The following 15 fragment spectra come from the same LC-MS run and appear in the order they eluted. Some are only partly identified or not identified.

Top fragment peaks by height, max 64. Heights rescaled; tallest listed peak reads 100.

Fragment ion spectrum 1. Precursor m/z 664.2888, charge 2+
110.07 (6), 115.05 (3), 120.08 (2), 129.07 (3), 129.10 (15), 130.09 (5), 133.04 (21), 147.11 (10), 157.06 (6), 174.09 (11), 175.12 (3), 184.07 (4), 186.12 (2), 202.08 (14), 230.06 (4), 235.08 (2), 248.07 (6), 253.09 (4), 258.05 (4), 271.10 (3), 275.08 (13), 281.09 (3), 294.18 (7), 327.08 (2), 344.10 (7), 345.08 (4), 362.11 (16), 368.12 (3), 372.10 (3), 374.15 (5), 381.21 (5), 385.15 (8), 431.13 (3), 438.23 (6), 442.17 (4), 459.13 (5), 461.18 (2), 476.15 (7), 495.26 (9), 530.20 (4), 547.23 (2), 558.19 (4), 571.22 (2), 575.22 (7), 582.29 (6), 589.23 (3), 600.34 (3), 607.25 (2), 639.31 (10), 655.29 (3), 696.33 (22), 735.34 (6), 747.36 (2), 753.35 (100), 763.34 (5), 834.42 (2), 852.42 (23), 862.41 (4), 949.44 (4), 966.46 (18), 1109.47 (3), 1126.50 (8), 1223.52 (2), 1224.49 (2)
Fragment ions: y1 +K (147.11); y2 +F (294.18); y3 +S (381.21); y4 +G (438.23); y5 +G (495.26); y6 +S (582.29); y7 +G (639.31); y8 +G (696.33); y9 +G (753.35); y10 +V (852.42); y11 +N (966.46); y12 +C[+57.0215] (1126.50); b2 +NS (202.08); b3 +C[+57.0215] (362.11); b4 +N (476.15); b5 +V (575.22); y1-H2O (129.10); y1-NH3 (130.09); y9-H2O (735.34); y11-NH3 (949.44); y12-NH3 (1109.47); b2-H2O (184.07); b3-H2O (344.10); b3-NH3 (345.08); b4-NH3 (459.13); b5-NH3 (558.19); a2 (174.09); a5 (547.23); int(GG) (115.05); int(SC[+57.0215]-H2O) (230.06); int(SC[+57.0215]) (248.07); int(C[+57.0215]N) (275.08); int(C[+57.0215]NV) (374.15); int(SC[+57.0215]NV) (461.18); immonium F (120.08); immonium C(cam) (133.04)
Suggested sequence: NSC[+57.0215]NVGGGSGGSFK
Match confidence: 99%
Precursor mass error: +0.6 ppm
Explained intensity: 80%
Cleavages seen: 12 of 13
Protein match: 7SK snRNA methylphosphate capping enzyme (Mepce, Q8K3A9)
Observed mass: 1326.563 Da

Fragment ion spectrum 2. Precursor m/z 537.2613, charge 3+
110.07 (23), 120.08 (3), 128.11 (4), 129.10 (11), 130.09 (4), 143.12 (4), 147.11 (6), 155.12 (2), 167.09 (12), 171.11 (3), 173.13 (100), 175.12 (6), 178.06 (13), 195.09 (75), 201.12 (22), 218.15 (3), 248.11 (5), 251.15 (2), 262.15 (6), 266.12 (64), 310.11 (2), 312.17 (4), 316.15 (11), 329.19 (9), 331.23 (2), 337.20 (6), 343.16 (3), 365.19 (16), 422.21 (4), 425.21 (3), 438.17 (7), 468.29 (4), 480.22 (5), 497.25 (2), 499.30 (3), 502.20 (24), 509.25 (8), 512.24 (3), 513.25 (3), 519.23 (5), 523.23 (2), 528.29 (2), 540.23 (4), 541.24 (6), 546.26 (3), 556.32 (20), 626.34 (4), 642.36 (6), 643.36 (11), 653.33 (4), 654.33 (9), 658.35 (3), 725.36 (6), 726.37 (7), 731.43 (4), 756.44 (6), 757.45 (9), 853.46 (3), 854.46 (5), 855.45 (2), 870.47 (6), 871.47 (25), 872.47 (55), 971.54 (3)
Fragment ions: y1 +R (175.12); y3 +PG (329.19); y5 +AV (499.30); y6 +G (556.32); b3 +GDH (310.11); y3-NH3 (312.17); b10-NH3²⁺ (519.23); immonium H (110.07)
Suggested sequence: GDHEKGEMGLGAVPGR
Match confidence: 85%
Precursor mass error: -3.6 ppm
Explained intensity: 10%
Cleavages seen: 5 of 15
Protein match: Putative hydroxypyruvate isomerase (Hyi, Q8R1F5)
Observed mass: 1608.762 Da
Looks chimeric with: TVDLSSHLAK [z=2] - y1 (147.11); b2 (201.12); y2 (218.15); b3 (316.15); y3 (331.23); y4 (468.29); y6 (642.36); y8 (870.47)

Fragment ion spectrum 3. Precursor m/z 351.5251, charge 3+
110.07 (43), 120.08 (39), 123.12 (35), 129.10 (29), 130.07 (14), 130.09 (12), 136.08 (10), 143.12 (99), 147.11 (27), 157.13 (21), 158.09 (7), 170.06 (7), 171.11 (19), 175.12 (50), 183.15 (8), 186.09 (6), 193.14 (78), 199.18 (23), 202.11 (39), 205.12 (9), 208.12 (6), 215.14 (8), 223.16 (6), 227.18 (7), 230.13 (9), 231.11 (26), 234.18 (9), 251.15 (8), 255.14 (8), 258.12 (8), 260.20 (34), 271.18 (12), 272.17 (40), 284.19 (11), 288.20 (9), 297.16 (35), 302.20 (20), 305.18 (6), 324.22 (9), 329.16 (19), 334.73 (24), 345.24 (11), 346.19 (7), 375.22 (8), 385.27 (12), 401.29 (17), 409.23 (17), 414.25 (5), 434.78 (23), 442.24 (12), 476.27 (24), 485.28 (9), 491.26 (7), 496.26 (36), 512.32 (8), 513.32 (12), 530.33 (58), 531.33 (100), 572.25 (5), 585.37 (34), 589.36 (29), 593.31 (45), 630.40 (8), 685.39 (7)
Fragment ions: y1 +R (175.12); y2 +P (272.17); y3 +H (409.23); y3²⁺ (205.12); y4 +S (496.26); y5 +P (593.31); y5²⁺ (297.16); y1-NH3 (158.09); y2-NH3 (255.14); b2-H2O (258.12); b3-H2O (329.16); b4-H2O (442.24); immonium H (110.07); immonium F (120.08)
Suggested sequence: QFAIPSHPR
Match confidence: 99%
Precursor mass error: -2.7 ppm
Explained intensity: 27%
Cleavages seen: 5 of 8
Protein match: Kinesin-like protein KIF2C (Kif2c, Q922S8)
Observed mass: 1051.553 Da

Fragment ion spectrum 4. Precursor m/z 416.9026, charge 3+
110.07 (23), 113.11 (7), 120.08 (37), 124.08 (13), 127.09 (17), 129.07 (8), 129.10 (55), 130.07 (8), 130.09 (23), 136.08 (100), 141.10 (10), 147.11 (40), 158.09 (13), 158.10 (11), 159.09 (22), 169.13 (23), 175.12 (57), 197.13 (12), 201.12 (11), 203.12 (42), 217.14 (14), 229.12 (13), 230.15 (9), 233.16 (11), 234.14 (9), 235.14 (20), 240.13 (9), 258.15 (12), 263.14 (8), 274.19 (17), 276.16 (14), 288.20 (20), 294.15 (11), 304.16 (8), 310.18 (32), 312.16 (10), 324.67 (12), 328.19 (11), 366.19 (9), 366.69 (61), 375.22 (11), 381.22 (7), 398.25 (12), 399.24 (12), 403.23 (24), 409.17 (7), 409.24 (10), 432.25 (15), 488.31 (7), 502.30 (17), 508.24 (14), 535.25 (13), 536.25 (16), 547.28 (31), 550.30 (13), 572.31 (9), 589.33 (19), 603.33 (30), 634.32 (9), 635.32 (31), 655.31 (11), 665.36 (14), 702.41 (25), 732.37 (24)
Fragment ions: y1 +R (175.12); y2 +V (274.19); y3 +E (403.23); y4 +V (502.30); y5 +Y (665.36); y7²⁺ +VV (432.25); y10²⁺ +KEG (589.33); y1-NH3 (158.09); y5-NH3²⁺ (324.67); b3-NH3 (312.16); int(VEV-H2O) (310.18); int(VEV) (328.19); immonium Y (136.08)
Suggested sequence: AKEGVVYVEVR
Match confidence: 99%
Precursor mass error: -1.1 ppm
Explained intensity: 28%
Cleavages seen: 7 of 10
Protein match: Adenosine deaminase (Ada, P03958)
Observed mass: 1247.686 Da

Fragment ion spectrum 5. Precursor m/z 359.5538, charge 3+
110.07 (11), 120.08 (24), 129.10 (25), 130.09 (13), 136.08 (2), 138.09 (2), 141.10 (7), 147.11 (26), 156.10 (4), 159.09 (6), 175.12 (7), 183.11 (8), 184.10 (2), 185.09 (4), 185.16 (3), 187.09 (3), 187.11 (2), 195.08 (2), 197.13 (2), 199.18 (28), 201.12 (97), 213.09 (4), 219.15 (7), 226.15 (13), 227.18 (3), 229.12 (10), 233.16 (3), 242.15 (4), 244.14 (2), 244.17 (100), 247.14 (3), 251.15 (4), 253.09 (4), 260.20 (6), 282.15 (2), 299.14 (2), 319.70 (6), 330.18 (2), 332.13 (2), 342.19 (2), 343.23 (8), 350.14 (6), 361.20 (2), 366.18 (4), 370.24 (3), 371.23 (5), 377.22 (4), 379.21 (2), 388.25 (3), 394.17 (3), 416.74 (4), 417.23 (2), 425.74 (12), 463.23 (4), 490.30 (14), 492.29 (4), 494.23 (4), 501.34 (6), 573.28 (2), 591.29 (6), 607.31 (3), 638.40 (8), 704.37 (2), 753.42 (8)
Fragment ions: y1 +K (147.11); y2 +L (260.20); y3 +Q (388.25); y4 +L (501.34); y5 +H (638.40); y5²⁺ (319.70); y6 +D (753.42); y6²⁺ (377.22); y7²⁺ +P (425.74); b2 +LL (227.18); y1-H2O (129.10); y1-NH3 (130.09); y3-H2O (370.24); y3-NH3 (371.23); y7-H2O²⁺ (416.74); y7-NH3²⁺ (417.23); a2 (199.18); int(PDH) (350.14); int(DHL) (366.18); int(HLQ) (379.21); int(LPDH) (463.23); int(HLQL) (492.29); int(DHLQ) (494.23); int(PDHLQ) (591.29); immonium H (110.07)
Suggested sequence: LLPDHLQLK
Match confidence: 99%
Precursor mass error: +0.5 ppm
Explained intensity: 35%
Cleavages seen: 7 of 8
Protein match: Homocysteine-responsive endoplasmic reticulum-resident ubiquitin-like domain member 2 protein (Herpud2, Q9JJC9)
Observed mass: 1075.640 Da

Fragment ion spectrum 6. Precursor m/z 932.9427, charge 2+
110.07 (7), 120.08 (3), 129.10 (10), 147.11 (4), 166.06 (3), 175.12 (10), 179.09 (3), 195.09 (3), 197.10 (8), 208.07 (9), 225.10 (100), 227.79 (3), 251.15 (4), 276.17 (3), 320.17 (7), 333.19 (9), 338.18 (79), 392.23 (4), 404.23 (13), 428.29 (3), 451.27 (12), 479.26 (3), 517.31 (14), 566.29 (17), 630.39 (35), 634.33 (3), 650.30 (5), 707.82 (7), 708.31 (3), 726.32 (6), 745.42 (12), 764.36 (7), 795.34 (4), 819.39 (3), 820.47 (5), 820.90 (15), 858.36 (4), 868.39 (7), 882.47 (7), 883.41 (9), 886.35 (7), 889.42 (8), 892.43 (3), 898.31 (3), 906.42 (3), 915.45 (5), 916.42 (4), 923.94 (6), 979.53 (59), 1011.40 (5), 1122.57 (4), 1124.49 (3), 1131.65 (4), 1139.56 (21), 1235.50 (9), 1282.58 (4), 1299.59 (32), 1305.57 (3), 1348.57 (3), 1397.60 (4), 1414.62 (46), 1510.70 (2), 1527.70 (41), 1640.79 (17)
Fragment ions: y1 +R (175.12); y2 +T (276.17); y3 +G (333.19); y4 +A (404.23); y5 +L (517.31); y6 +I (630.39); y7 +D (745.42); y8 +H (882.47); y9 +P (979.53); y10 +C[+57.0215] (1139.56); y11 +C[+57.0215] (1299.59); y11²⁺ (650.30); y12 +D (1414.62); y12²⁺ (707.82); y13 +L (1527.70); y13²⁺ (764.36); y14 +L (1640.79); y14²⁺ (820.90); y15²⁺ +H (889.42); b2 +SH (225.10); b3 +L (338.18); b4 +L (451.27); b5 +D (566.29); b6 +C[+57.0215] (726.32); b7 +C[+57.0215] (886.35); b10 +PHD (1235.50); b11 +I (1348.57); y11-NH3 (1282.58); y12-NH3 (1397.60); b3-H2O (320.17); b6-H2O (708.31); a2 (197.10); a7 (858.36); p-H2O²⁺ (923.94); int(HL) (251.15); int(HLLD) (479.26); immonium H (110.07)
Suggested sequence: SHLLDC[+57.0215]C[+57.0215]PHDILAGTR
Match confidence: 99%
Precursor mass error: -0.6 ppm
Explained intensity: 85%
Cleavages seen: 15 of 15
Protein match: Putative RNA-binding protein Luc7-like 1 (Luc7l, Q9CYI4)
Observed mass: 1863.871 Da

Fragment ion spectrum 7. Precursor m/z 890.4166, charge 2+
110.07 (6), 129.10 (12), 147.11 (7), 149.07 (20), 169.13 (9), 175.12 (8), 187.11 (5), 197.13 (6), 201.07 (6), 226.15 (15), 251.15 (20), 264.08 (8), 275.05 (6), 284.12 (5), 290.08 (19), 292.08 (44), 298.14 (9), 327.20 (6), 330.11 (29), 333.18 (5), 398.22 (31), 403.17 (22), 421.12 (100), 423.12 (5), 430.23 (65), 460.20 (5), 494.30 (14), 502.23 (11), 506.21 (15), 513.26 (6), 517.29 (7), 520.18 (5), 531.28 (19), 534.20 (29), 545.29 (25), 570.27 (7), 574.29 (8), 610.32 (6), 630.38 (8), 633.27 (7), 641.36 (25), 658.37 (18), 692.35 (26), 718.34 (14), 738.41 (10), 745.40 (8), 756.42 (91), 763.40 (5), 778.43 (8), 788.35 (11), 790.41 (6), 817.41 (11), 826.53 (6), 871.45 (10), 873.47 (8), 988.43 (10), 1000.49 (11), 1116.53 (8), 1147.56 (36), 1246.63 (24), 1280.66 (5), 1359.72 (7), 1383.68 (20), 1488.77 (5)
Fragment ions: y1 +K (147.11); y3 +GE (333.18); y4 +P (430.23); y5 +T (531.28); y7 +PK (756.42); y8 +D (871.45); y9 +E (1000.49); y10 +F (1147.56); y10²⁺ (574.29); y11 +V (1246.63); y12 +I (1359.72); y13 +E (1488.77); b2 +MC[+57.0215] (292.08); b3 +E (421.12); b4 +I (534.20); b5 +V (633.27); y1-H2O (129.10); y5-H2O (513.26); y6-H2O (641.36); y7-H2O (738.41); a2 (264.08); a4 (506.21); int(PK) (226.15); int(PGE) (284.12); int(C[+57.0215]E) (290.08); int(PKT) (327.20); int(C[+57.0215]EI) (403.17); int(C[+57.0215]EIV) (502.23); int(PKTPGE) (610.32)
Suggested sequence: MC[+57.0215]EIVFEDPKTPGEK
Match confidence: 99%
Precursor mass error: -1.8 ppm
Explained intensity: 61%
Cleavages seen: 11 of 14
Protein match: Bifunctional glutamate/proline--tRNA ligase (Eprs1, Q8CGC7)
Observed mass: 1778.819 Da

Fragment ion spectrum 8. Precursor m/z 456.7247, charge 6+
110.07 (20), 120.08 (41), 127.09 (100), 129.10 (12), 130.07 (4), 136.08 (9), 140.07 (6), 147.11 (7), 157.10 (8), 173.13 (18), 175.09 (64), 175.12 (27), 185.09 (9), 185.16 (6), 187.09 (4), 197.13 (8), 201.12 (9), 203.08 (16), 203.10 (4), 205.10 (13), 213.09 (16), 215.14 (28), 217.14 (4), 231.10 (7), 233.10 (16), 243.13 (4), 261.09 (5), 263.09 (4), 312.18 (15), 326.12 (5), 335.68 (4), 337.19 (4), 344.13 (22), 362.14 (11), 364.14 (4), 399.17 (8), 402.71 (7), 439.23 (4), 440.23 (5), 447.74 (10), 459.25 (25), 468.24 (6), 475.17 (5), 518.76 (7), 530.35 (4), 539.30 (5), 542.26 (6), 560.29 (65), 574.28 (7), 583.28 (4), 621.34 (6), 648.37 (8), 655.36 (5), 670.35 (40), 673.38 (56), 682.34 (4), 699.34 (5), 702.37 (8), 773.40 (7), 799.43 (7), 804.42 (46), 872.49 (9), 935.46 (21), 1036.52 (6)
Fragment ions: y1 +R (175.12); y2 +H (312.18); y3 +Q (440.23); y4 +V (539.30); y5 +Y (702.37); y6 +A (773.40); y17³⁺ (682.34); b2 +LS (201.12); a2 (173.13); immonium H (110.07); immonium F (120.08); immonium Y (136.08)
Suggested sequence: LSLDDFPDNKDIHSDLHAYVQHR
Match confidence: 90%
Precursor mass error: -2.0 ppm
Explained intensity: 18%
Cleavages seen: 8 of 22
Protein match: Protein TANC1 (Tanc1, Q0VGY8)
Observed mass: 2734.305 Da

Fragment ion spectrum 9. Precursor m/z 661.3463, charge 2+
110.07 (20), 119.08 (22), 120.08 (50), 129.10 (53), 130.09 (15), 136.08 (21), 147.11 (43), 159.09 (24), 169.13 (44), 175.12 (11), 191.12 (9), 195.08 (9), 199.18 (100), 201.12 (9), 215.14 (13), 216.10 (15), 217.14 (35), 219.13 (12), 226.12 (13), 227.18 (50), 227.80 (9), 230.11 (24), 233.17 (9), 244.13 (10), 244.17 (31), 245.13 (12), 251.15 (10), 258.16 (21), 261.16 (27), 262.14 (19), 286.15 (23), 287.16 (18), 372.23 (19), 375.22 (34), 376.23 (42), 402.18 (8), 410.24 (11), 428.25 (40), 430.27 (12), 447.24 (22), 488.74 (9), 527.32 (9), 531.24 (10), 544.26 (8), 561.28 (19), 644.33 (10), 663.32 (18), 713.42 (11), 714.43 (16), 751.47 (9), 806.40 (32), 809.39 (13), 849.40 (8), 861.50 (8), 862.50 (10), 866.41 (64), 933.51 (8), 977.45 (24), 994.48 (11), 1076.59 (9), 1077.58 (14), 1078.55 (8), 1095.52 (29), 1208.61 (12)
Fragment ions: y1 +K (147.11); y2 +N (261.16); y3 +W (447.24); y4 +N (561.28); y6 +FT (809.39); y7 +G (866.41); y8 +Q (994.48); y9 +T (1095.52); y10 +L (1208.61); b2 +LL (227.18); y1-H2O (129.10); y1-NH3 (130.09); y2-NH3 (244.13); y4-NH3 (544.26); y7-NH3 (849.40); y8-NH3 (977.45); y8-H2O²⁺ (488.74); a2 (199.18); int(LT) (215.14); int(TN) (216.10); int(TQ) (230.11); int(TNW) (402.18); immonium F (120.08); immonium W (159.09)
Suggested sequence: LLTQGFTNWNK
Match confidence: 99%
Precursor mass error: -3.5 ppm
Explained intensity: 49%
Cleavages seen: 9 of 10
Protein match: SWI/SNF-related matrix-associated actin-dependent regulator of chromatin subfamily A member 5 (Smarca5, Q91ZW3)
Observed mass: 1320.678 Da

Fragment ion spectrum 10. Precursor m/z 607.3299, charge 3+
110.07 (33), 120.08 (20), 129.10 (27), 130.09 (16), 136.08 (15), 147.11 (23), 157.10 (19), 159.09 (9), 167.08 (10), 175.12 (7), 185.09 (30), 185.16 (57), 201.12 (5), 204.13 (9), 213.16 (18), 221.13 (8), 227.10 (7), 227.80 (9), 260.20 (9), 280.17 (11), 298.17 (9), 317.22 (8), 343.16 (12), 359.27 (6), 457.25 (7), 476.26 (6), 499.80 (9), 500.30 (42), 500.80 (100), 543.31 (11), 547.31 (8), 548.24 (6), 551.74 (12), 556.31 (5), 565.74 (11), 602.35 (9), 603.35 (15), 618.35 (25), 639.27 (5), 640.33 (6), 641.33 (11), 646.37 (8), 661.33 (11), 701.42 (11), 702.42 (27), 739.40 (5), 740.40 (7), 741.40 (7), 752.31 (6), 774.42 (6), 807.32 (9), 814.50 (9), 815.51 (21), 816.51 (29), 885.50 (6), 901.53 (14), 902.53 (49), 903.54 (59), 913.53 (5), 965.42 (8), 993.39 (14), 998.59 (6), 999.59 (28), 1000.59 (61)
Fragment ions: y1 +K (147.11); y5 (547.31); y6 +A (618.35); y1-H2O (129.10); y1-NH3 (130.09); y2-NH3 (201.12); immonium F (120.08)
Suggested sequence: VKFTAEELGNIASELAK
Match confidence: 60%
Observed mass: 1818.968 Da
Looks chimeric with: VLPSIVNEVLK [z=2] - b2 (213.16); y2 (260.20); y3 (359.27); y6 (701.42); y7 (814.50); y8 (901.53); y9 (998.59)

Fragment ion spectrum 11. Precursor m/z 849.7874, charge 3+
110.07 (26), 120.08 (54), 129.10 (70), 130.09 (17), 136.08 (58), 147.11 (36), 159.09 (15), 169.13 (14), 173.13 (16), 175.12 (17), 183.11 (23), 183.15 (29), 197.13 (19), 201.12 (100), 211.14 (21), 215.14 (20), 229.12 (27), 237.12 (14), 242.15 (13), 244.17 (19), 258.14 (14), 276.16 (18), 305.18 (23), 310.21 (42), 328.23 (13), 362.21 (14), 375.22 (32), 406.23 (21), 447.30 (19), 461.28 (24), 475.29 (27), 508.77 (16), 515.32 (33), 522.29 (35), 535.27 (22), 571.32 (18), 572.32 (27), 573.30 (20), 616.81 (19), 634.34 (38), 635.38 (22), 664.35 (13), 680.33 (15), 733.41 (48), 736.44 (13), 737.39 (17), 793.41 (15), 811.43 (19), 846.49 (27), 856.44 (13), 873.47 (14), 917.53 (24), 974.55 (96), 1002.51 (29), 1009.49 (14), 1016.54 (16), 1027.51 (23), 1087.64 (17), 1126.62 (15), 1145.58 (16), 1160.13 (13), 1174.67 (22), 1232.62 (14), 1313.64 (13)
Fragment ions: y1 +K (147.11); y3 +SA (305.18); y4 +T (406.23); y5 +E (535.27); y6 +V (634.34); y7 +V (733.41); y8 +I (846.49); y9 +A (917.53); y10 +G (974.55); y11 +I (1087.64); y12 +S (1174.67); y22²⁺ (1160.13); b2 +EV (229.12); y1-H2O (129.10); y1-NH3 (130.09); a2 (201.12); int(IGA) (242.15); int(SIG) (258.14); int(VPL) (310.21); immonium Y (136.08)
Suggested sequence: EVPLKDAKEYAESIGAIVVETSAK
Match confidence: 99%
Precursor mass error: -3.0 ppm
Explained intensity: 45%
Cleavages seen: 12 of 23
Protein match: Ras-related protein Rab-31 (Rab31, Q921E2)
Observed mass: 2546.340 Da

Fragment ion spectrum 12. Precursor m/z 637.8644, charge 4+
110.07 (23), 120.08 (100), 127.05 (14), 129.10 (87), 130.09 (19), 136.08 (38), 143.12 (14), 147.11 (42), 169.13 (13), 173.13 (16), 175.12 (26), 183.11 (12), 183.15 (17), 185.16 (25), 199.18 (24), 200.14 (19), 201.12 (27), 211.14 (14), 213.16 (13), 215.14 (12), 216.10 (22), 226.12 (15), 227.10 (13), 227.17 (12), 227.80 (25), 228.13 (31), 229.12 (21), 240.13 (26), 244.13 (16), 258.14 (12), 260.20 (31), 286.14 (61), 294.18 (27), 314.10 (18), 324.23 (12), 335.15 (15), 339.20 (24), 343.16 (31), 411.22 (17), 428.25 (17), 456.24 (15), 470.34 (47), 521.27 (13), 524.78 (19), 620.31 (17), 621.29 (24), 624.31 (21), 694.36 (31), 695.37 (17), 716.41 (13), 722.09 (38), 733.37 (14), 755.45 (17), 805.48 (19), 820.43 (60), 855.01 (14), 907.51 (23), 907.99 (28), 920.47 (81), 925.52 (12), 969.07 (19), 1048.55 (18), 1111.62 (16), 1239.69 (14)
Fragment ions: y1 +K (147.11); y2 +L (260.20); y4 +PI (470.34); y10 (1111.62); y14²⁺ (805.48); y15²⁺ +V (855.01); y17²⁺ +DI (969.07); y20³⁺ +GGL (722.09); b3 +GDL (286.14); y1-H2O (129.10); y1-NH3 (130.09); a3 (258.14); int(GGL) (228.13); int(LLP) (324.23); int(GGLD) (343.16)
Suggested sequence: GDLVGGLDIVKELKDNGELLPILK
Match confidence: 90%
Precursor mass error: -9.4 ppm
Explained intensity: 30%
Cleavages seen: 9 of 23
Protein match: Glutaredoxin-3 (Glrx3, Q9CQM9)
Observed mass: 2547.428 Da

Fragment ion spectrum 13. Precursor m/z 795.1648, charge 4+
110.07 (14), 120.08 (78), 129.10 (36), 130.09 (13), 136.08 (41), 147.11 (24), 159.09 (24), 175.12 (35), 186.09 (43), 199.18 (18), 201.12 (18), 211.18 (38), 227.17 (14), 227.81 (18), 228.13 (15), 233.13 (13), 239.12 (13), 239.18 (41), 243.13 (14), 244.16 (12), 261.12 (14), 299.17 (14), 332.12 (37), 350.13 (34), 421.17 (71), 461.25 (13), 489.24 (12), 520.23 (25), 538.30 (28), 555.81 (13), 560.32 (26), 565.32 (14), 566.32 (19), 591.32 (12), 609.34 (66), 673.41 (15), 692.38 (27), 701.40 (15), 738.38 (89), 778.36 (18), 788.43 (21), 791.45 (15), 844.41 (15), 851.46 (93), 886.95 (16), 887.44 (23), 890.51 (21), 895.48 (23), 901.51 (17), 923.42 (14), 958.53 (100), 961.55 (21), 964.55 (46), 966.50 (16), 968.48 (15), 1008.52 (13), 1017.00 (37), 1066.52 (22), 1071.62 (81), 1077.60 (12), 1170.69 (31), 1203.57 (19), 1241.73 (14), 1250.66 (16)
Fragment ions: y1 +R (175.12); y4 +SIY (538.30); y5 +A (609.34); y6 +E (738.38); y7 +L (851.46); y8 +L (964.55); y16²⁺ (895.48); b2 +GQ (186.09); b3 +I (299.17); b15²⁺ (844.41); y5-H2O (591.32); y10-NH3²⁺ (566.32); int(GIG) (228.13); immonium Y (136.08); immonium W (159.09)
Suggested sequence: GQIC[+57.0215]WYQKPGIGLDAINDALLLEASIYR
Match confidence: 90%
Precursor mass error: -0.9 ppm
Explained intensity: 32%
Cleavages seen: 10 of 27
Protein match: Farnesyl pyrophosphate synthase (Fdps, Q920E5)
Observed mass: 3176.630 Da

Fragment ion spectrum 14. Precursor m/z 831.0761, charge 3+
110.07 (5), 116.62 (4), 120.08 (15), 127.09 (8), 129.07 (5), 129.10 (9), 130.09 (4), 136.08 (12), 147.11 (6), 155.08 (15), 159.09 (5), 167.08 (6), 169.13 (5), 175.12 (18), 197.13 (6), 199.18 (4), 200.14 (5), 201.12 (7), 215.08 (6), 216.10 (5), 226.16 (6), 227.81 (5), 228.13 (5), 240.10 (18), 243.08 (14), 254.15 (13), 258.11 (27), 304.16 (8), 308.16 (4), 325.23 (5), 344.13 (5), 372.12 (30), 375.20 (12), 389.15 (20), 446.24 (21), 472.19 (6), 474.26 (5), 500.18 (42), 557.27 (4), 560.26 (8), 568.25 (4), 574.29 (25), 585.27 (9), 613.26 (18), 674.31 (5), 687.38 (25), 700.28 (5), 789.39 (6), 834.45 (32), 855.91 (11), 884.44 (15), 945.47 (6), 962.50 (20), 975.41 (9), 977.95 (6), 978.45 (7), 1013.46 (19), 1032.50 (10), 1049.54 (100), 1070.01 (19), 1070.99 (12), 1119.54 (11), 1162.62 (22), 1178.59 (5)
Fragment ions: y1 +K (147.11); y4 +ETP (474.26); y7 +EVS (789.39); y1-H2O (129.10); y1-NH3 (130.09); y2-H2O (226.16)
Suggested sequence: DSGSVMQDLLTVTQNLEVSETPK
Match confidence: 60%
Observed mass: 2490.206 Da

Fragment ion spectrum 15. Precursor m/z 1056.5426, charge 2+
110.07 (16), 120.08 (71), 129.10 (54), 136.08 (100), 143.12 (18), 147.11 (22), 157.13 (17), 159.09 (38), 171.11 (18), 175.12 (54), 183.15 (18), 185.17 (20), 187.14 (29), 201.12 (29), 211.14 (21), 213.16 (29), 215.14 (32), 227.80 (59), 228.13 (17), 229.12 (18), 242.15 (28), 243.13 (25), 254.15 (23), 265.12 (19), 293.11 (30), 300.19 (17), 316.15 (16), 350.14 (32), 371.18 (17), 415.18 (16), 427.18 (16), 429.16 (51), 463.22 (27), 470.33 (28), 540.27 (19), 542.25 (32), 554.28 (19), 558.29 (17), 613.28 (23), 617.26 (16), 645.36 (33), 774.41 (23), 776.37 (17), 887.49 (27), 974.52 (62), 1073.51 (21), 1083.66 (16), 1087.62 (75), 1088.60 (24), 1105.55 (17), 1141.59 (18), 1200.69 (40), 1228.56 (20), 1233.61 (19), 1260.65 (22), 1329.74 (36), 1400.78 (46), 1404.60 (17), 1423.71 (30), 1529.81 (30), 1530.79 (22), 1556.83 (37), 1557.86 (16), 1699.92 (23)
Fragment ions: y1 +R (175.12); y9 (1088.60); y11 +GD (1260.65); y12 +Y (1423.71); b3 +SDF (350.14); b4 +L (463.22); b5-H2O (558.29); b10-H2O (1105.55); int(VIS) (300.19); immonium F (120.08); immonium Y (136.08)
Suggested sequence: SDFLLIYGDVISNINIC[+57.0215]R
Match confidence: 90%
Precursor mass error: -0.7 ppm
Explained intensity: 22%
Cleavages seen: 6 of 17
Protein match: Translation initiation factor eIF2B subunit epsilon (Eif2b5, Q8CHW4)
Observed mass: 2111.071 Da

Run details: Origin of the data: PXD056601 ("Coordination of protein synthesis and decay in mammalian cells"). Sample origin: Mus musculus. The enzyme used for digestion was trypsin. Spectra were recorded on Orbitrap Exploris 480 using HCD fragmentation.